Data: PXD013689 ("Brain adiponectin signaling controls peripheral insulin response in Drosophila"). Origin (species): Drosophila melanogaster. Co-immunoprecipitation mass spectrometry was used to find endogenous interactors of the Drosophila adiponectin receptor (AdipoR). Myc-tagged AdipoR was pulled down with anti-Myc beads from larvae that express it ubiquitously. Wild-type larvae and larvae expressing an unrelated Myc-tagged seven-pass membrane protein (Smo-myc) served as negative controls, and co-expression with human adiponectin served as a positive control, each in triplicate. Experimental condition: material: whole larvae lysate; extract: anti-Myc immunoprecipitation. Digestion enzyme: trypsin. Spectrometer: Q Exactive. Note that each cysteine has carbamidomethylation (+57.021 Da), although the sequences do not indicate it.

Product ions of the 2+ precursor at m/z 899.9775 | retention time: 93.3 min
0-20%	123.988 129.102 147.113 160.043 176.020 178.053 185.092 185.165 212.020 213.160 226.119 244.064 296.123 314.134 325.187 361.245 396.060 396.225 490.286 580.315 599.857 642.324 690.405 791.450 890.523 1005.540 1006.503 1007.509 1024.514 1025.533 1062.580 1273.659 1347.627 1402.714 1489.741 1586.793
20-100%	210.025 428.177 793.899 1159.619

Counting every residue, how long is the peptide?
The peptide has 17 residues.

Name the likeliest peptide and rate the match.
IVPSENPGDVTTVETIK (99%)

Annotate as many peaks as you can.
| m/z | ion |
|---|---|
| 129.102 | y1-18 |
| 147.113 | y1 |
| 185.165 | a2 |
| 213.160 | b2 |
| 296.123 | internal PSE-18 |
| 314.134 | internal PSE |
| 361.245 | y3 |
| 428.177 | internal PSEN |
| 490.286 | y4 |
| 580.315 | y11(2+) |
| 690.405 | y6 |
| 791.450 | y7 |
| 793.899 | y15(2+) |
| 890.523 | y8 |
| 1005.540 | y9 |
| 1062.580 | y10 |
| 1159.619 | y11 |
| 1273.659 | y12 |
| 1402.714 | y13 |
| 1489.741 | y14 |
| 1586.793 | y15 |

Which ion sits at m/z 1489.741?
Assignment for m/z 1489.741: y14, i.e. the last 14 residues (SENPGDVTTVETIK), charge 1+.